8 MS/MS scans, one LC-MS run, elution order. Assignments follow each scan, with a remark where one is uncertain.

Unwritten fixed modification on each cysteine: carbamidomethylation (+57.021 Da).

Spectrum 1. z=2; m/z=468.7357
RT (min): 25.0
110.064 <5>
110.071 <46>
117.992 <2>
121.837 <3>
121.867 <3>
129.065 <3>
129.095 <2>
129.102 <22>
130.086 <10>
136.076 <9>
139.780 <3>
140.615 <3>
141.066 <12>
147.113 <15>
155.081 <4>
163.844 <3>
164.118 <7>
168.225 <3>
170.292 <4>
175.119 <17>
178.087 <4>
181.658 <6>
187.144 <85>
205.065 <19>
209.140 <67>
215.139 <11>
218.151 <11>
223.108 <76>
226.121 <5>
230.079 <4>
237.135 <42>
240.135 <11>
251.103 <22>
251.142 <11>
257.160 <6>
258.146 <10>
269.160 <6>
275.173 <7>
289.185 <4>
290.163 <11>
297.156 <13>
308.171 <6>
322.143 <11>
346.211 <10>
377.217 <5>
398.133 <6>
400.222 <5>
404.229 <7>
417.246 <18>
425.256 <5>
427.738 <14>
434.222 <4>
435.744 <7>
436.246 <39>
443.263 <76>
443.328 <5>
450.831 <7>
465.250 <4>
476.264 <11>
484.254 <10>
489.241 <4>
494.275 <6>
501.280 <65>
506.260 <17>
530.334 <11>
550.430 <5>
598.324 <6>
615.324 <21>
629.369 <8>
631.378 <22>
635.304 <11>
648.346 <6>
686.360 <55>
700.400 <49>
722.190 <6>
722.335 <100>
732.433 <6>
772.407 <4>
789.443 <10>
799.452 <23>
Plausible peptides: {"TLSEETTR": 0.99}
Molecular formula: C37H65N11O17
Intensity explained: 19%
What each peak is:
y1	175.119
y3	377.217
y4	506.260
y5	635.304
y6	722.335
b2	215.139
a2	187.144
Another precursor seems to contribute: HVASVPGAAK [z=2] - y1 147.113, y2 218.151, b2 237.135, b3 308.171, y4 346.211, y5 443.263, b5 494.275, y7 629.369, b7 648.346, y8 700.400

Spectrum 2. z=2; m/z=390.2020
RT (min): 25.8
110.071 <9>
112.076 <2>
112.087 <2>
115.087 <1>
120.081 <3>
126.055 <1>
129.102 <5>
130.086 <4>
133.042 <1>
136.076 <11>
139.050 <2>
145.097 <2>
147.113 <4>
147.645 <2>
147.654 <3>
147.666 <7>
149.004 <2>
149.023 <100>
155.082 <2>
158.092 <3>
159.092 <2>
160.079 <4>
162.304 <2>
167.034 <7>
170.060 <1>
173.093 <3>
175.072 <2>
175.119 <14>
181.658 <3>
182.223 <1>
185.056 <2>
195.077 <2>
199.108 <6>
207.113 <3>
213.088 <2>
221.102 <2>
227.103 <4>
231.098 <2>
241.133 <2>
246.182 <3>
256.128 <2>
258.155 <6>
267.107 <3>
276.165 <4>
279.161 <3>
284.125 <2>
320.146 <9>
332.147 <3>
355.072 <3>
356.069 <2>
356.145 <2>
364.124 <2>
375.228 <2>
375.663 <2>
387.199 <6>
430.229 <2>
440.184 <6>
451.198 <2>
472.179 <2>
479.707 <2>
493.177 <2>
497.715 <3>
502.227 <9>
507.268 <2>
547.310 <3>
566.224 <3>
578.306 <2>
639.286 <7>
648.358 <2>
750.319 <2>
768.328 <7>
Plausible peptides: {"MTATEVK": 0.90}
Molecular formula: C32H58N8O12S
Intensity explained: 7%
What each peak is:
y1	147.113
y2	246.182
y3	375.228
y5	547.310
y6	648.358
y1-H2O	129.102
y1-NH3	130.086

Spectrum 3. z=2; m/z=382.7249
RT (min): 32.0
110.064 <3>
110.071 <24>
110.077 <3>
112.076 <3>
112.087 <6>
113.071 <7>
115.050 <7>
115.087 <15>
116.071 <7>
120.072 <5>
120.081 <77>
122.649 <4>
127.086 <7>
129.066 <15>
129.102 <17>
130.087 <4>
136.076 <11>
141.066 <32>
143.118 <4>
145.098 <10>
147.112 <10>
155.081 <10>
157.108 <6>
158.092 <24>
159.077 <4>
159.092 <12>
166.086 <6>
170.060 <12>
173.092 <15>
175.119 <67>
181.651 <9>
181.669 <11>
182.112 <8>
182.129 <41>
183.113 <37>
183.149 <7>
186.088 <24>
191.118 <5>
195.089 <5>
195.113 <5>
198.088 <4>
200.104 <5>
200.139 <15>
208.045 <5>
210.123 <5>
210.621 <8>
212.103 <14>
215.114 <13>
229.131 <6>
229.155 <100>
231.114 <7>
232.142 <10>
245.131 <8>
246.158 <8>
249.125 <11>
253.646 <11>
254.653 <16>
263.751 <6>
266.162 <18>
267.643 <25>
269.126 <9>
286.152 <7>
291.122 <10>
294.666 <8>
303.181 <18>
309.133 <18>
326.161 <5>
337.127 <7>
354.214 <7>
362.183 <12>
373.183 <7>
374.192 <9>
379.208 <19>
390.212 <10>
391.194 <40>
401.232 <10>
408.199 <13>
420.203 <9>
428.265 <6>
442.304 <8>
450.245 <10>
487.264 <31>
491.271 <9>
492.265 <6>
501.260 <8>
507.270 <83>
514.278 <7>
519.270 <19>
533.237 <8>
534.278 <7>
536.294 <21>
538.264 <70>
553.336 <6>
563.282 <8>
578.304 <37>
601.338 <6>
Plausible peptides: {"KHGNVPL": 0.50}
What each peak is:
y2	229.155
b2	266.162
b5	536.294
b4-NH3	420.203
b5-NH3	519.270
immonium H	110.071

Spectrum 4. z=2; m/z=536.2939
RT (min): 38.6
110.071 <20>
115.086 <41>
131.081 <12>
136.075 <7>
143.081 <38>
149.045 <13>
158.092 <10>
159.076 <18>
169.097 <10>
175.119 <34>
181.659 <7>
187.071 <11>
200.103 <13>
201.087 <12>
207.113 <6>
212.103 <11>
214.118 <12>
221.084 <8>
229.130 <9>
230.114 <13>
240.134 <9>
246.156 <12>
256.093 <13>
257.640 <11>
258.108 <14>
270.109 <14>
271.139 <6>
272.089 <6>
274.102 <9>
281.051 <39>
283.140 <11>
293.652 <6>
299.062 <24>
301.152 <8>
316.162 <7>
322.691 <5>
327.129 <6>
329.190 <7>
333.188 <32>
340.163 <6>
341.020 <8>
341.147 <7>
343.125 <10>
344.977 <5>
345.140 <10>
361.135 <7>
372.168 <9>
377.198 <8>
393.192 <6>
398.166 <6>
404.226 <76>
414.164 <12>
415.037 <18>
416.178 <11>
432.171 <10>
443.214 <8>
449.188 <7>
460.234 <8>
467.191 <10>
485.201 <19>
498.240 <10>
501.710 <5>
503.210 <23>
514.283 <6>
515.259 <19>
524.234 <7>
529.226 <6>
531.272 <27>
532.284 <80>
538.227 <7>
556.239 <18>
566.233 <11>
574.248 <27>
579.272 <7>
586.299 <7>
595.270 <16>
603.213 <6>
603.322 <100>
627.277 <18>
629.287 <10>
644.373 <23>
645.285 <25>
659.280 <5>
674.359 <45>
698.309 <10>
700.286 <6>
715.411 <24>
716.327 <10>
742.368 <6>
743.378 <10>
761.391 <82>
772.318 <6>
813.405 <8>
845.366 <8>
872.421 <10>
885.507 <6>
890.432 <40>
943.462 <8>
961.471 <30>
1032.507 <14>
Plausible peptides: {"GEAVAPTATVR": 0.90}
Molecular formula: C45H78N14O16
Intensity explained: 10%
What each peak is:
y1	175.119
y6	644.373
y6(2+)	322.691
y7	715.411
y9	885.507
b2	187.071
b3	258.108
y1-NH3	158.092
a2	159.076
a3	230.114
Another precursor seems to contribute: AAASDSAAAESAAQASAR [z=3] - b2 143.081, b3 214.118, y2 246.156, b4 301.152, y3 333.188, y4 404.226, b5 416.178, b6 503.210, y5 532.284, b7 574.248, y6 603.322, b8 645.285, y7 674.359, y8 761.391, b10 845.366, y9 890.432, y10 961.471, y11 1032.507

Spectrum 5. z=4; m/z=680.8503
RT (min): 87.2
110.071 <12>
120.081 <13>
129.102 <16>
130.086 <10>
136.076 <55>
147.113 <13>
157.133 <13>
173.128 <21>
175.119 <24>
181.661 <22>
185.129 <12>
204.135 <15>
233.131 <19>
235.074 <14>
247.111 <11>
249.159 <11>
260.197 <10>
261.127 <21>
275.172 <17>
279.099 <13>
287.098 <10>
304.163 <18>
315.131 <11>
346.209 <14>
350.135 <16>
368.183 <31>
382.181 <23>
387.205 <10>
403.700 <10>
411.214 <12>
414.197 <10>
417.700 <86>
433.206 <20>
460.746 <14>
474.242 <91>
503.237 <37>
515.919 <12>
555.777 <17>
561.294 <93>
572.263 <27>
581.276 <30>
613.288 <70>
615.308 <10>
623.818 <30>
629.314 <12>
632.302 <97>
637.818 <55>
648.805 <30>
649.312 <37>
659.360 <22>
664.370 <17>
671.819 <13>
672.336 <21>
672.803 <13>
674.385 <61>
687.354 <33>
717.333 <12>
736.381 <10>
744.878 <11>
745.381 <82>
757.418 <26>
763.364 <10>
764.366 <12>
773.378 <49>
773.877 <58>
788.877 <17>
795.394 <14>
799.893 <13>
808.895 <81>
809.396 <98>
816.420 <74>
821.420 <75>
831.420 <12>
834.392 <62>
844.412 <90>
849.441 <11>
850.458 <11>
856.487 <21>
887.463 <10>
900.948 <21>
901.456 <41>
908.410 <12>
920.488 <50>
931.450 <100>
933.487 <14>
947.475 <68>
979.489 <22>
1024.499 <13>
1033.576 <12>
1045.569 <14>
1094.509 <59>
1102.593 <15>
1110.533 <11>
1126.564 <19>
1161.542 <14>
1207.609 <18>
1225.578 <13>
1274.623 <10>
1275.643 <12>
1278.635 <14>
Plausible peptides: {"INHVHTGGNSSGIVDGAALVM[+15.9949]IGSAAAGK": 0.99}
Molecular formula: C114H190N36O39S
Intensity explained: 42%
What each peak is:
y1	147.113
y2	204.135
y3	275.172
y4	346.209
y7	561.294
y8	674.385
y9	821.420
y9(2+)	411.214
y10	920.488
y10(2+)	460.746
y11	1033.576
b8	816.420
b12	1161.542
b12(2+)	581.276
b13	1274.623
b13(2+)	637.818
b14(2+)	687.354
b16(2+)	773.378
b16(3+)	515.919
b17(2+)	808.895
b18(2+)	844.412
b19(2+)	900.948
y1-H2O	129.102
y1-NH3	130.086
y9-CH4SO	757.418
y10-CH4SO	856.487
y20-NH3(2+)	887.463
b12-H2O(2+)	572.263
b16-H2O(2+)	764.366
b17-H2O(2+)	799.893
b28-H2O(2+)	1278.635
int(DGAA)	315.131
immonium H	110.071
b16(2+)+i	773.877
b17(2+)+i	809.396
b19(2+)+i	901.456
Another precursor seems to contribute: HIHDPYALYDALAQEER [z=3] - y1 175.119, y2 304.163, y3 433.206, b4 503.237, y5 632.302, y6 745.381, b7 834.392, y8 931.450, b8 947.475, y9 1094.509, b9 1110.533

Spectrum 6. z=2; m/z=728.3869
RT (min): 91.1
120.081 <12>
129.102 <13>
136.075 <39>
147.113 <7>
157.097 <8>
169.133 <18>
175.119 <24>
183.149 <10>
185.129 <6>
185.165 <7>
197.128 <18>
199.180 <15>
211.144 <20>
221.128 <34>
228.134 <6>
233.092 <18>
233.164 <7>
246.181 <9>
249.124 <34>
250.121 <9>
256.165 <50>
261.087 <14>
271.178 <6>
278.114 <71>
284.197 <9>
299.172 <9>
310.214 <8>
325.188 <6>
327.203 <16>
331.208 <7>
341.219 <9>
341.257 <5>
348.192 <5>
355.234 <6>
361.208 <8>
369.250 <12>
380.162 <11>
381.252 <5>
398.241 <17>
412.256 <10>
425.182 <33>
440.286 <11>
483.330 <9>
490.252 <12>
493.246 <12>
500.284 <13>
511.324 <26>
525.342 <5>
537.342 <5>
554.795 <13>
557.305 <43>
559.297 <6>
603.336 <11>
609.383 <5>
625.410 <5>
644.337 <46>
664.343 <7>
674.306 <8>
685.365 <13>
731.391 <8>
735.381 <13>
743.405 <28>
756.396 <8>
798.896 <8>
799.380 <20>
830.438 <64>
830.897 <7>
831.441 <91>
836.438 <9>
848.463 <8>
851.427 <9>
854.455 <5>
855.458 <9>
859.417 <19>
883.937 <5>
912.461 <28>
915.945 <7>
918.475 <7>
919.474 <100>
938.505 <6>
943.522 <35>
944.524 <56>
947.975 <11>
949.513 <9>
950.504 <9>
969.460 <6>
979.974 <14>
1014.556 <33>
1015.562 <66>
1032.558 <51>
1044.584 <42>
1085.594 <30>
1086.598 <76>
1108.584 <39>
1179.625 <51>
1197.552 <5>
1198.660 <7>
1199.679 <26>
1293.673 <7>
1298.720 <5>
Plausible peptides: {"TFVPVIAGVSYM[+15.9949]R": 0.90}
Molecular formula: C67H106N16O18S
Intensity explained: 17%
What each peak is:
y1	175.119
y7	799.380
y8	912.461
y10	1108.584
y10(2+)	554.795
b2	249.124
b3	348.192
y6-CH4SO	664.343
y7-CH4SO	735.381
y8-CH4SO	848.463
y10-CH4SO	1044.584
a2	221.128
immonium F	120.081
immonium Y	136.075
Another precursor seems to contribute: GVVIAAISVSGPIDR [z=2] - b2 157.097, b3 256.165, b4 369.250, b5 440.286, y4 500.284, b6 511.324, y5 557.305, y6 644.337, y7 743.405, y8 830.438, y9 943.522, y10 1014.556, y11 1085.594

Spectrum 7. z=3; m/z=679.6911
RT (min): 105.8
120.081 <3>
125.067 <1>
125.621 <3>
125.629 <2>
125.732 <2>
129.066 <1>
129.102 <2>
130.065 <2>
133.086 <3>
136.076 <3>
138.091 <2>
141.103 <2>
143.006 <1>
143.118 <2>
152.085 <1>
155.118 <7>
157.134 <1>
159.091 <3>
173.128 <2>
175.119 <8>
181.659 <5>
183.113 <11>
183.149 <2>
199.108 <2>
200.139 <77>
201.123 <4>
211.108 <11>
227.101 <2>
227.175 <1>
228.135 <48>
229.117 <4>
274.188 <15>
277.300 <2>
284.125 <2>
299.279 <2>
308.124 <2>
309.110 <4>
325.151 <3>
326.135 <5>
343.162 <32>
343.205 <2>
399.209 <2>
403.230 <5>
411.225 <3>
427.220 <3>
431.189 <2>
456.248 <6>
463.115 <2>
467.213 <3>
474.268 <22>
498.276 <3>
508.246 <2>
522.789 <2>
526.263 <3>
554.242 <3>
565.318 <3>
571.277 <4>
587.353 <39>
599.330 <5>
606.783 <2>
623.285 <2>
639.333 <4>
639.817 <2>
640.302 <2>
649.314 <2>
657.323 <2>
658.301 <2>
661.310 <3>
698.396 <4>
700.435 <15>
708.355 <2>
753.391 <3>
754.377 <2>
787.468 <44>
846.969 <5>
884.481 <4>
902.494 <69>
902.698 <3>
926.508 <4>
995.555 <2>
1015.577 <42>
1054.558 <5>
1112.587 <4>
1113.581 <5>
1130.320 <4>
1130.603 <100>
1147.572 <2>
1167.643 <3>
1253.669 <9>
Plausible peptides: {"GATDPTLDVLQDLVTVHSR": 0.90}
Molecular formula: C87H145N25O31
Intensity explained: 5%
What each peak is:
y1	175.119
y3	399.209
y4	498.276
y5	599.330
y6	698.396
y8	926.508
y9	1054.558
y10	1167.643
y15(2+)	846.969
b2	129.066
Another precursor seems to contribute: NLDLDSIIAEVR [z=2] - b2 228.135, y2 274.188, b3 343.162, y3 403.230, b4 456.248, y4 474.268, b5 571.277, y5 587.353, b6 658.301, y6 700.435, y7 787.468, y8 902.494, y9 1015.577, y10 1130.603

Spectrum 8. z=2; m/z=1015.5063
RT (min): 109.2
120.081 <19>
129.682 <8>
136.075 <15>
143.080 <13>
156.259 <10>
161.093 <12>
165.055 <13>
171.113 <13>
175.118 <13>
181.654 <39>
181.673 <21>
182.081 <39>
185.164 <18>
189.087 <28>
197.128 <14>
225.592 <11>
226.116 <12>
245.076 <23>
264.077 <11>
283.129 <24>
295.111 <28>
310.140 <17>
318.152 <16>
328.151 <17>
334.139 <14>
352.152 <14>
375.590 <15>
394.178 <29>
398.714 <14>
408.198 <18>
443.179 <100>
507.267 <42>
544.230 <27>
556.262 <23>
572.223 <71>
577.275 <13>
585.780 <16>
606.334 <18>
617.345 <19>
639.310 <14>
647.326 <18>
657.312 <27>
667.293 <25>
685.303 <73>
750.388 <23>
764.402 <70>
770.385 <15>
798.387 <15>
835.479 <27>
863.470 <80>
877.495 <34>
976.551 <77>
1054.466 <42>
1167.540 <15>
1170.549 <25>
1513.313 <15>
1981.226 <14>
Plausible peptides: {"VIFM[+15.9949]VTGVLPTEDEISTY": 0.90}
Molecular formula: C92H144N18O31S
Intensity explained: 56%
What each peak is:
y1	182.081
y2	283.129
y9	1054.466
y10	1167.540
b4	507.267
b5	606.334
b7	764.402
b8	863.470
b9	976.551
y3-H2O	352.152
a2	185.164
a8	835.479
int(PTE-H2O)	310.140
int(PTE)	328.151
int(FM[+15.9949]V)	394.178
int(IFM[+15.9949])	408.198
int(PTED)	443.179
int(PTEDE)	572.223
int(PTEDEI)	685.303
immonium F	120.081
immonium Y	136.075

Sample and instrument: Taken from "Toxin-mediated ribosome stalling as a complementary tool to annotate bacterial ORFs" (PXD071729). Taxon: Mycobacterium tuberculosis H37Rv. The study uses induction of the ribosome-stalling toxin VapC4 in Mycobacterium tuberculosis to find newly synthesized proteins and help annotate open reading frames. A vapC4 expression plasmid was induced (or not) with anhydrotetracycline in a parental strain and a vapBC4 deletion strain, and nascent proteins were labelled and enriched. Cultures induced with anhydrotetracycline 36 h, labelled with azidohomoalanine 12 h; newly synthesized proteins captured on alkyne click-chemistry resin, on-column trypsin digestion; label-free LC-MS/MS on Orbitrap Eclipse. The protease here was trypsin. The spectra were recorded on Orbitrap Eclipse.